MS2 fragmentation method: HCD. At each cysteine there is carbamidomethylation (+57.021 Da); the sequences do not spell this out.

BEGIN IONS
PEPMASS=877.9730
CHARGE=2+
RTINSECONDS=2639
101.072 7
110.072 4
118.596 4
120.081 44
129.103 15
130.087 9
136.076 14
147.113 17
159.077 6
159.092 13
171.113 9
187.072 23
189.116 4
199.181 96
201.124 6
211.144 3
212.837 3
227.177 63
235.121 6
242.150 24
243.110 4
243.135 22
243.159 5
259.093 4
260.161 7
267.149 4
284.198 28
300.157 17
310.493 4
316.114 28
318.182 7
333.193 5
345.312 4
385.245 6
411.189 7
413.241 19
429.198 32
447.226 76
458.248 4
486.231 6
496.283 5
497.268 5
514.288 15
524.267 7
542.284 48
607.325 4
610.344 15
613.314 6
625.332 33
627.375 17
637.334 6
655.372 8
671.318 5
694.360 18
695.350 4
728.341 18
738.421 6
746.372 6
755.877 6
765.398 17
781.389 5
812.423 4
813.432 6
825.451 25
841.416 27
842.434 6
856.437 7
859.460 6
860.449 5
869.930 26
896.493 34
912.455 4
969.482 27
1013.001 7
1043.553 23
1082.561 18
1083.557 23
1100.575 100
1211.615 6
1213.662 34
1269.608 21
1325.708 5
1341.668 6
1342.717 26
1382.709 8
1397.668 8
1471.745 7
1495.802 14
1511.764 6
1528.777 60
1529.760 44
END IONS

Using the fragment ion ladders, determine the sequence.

Precursor m/z 877.9730, charge 2+, neutral mass 1753.931 Da.

The y ladder begins at 19.018 (water plus a proton) and is read from the C-terminus:
y2 260.161: +241.143 = possibly L/I + Q
y ion 625.332: +365.171 = an open gap
y ion 738.421: +113.089 = L/I
y ion 825.451: +87.030 = S
y ion 896.493: +71.042 = A
y ion 1043.553: +147.060 = F
y ion 1100.575: +57.022 = G
y ion 1213.662: +113.087 = L/I
y ion 1342.717: +129.055 = E
y ion 1471.745: +129.028 = E
y ion 1528.777: +57.032 = G
From the final y ion to the full peptide (MH+): 226.16 = a mass that would fit L/I + L/I

For the b series, read from the N-terminus and start from a proton (1.007):
b2 227.177: +226.170 = a mass that would fit L/I + L/I
b3 284.198: +57.021 = G
b4 413.241: +129.043 = E
b5 542.284: +129.043 = E
b6 655.372: +113.088 = L/I
b8 859.460: +204.088 = possibly F + G
b ion 1382.709: +523.249 = an open gap
b ion 1495.802: +113.093 = L/I
The gap from the last b ion to the whole peptide (MH+, less water) is 241.13, which corresponds to possibly L/I + Q

Across the two ladders, b 1382.709 to the complement of y 625.332: 252.10 = possibly D + H

Partial sequence: (226.170 Da)GEELGFASL(252.10 Da)L(241.143 Da). L stands for leucine or isoleucine, which have the same mass.

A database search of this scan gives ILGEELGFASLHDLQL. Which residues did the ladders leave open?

226.170 Da is IL, whose residues add up to 226.168.
252.10 Da is HD, whose residues add up to 252.086.
241.143 Da is QL, whose residues add up to 241.143.
Its calculated mass is 1753.925 Da, and the precursor gives 1753.931.

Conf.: 99%
Interpreted peaks: y10 1100.575, a2 199.181, int ELGF 447.226, b2 227.177, y14 1528.777, b5 542.284, imm. F 120.081, y8 896.493, y11 1213.662, y5 625.332, int LGEE 429.198, b3 284.198, int GEE 316.114, y12 1342.717, y7 825.451, y2-18 242.150, y10-17 1083.557, y9 1043.553, int GE 187.072, y2-17 243.135, b4 413.241, y10-18 1082.561, int LGE 300.157, a6 627.375, a5 514.288, b14 1495.802, int LG 171.113, b6 655.372, b13 1382.709, int LGF 318.182, b5-18 524.267, y13 1471.745, imm. Q 101.072, y2 260.161, b8 859.460, a4 385.245, y14-17 1511.764, int SL 201.124, y6 738.421, y14-18^2 755.877, int AS 159.077, y11^2 607.325, imm. H 110.072, b15^2 812.423, int EE 259.093